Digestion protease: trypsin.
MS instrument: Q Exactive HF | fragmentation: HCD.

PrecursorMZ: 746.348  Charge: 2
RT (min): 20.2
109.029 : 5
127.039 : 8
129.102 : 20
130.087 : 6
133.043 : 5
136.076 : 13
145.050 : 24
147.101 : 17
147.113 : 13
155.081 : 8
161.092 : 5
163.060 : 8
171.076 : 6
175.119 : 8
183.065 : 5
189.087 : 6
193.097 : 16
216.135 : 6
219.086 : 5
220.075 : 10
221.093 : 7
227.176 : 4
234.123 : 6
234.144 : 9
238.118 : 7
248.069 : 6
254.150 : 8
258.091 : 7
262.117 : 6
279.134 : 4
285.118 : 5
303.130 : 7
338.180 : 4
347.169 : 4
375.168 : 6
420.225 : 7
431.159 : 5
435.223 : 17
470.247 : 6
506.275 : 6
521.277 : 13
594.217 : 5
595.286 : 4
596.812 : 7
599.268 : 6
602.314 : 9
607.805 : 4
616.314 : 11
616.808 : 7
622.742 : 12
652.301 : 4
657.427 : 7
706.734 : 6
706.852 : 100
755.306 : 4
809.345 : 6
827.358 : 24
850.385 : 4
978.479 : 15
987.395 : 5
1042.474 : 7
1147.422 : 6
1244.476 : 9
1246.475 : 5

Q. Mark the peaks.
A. y1-18 129.10; y1-17 130.09; imm(Y) 136.08; y1 147.11; a2 161.09; b2-18 171.08; b2 189.09; y2-18 216.14; y2 234.14; b3-18 285.12; b3 303.13; int. PMSD 431.16; y10^2 595.29; y5 599.27; y11^2 652.30; y7-18 809.35; y7 827.36; y9 1042.47

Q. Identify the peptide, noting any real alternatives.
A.
1) STNFSKPMSDYSK | confident, 99%

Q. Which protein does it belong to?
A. Uncharacterized protein (CHLRE_02g095149v5, A0A2K3E1X6), residues 251 to 263.

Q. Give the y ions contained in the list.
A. y1, y2, y5, y7, y9, y10 and y11.

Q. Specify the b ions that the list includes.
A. b2 and b3.

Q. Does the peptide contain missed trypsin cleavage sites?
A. Missed cleavages: none.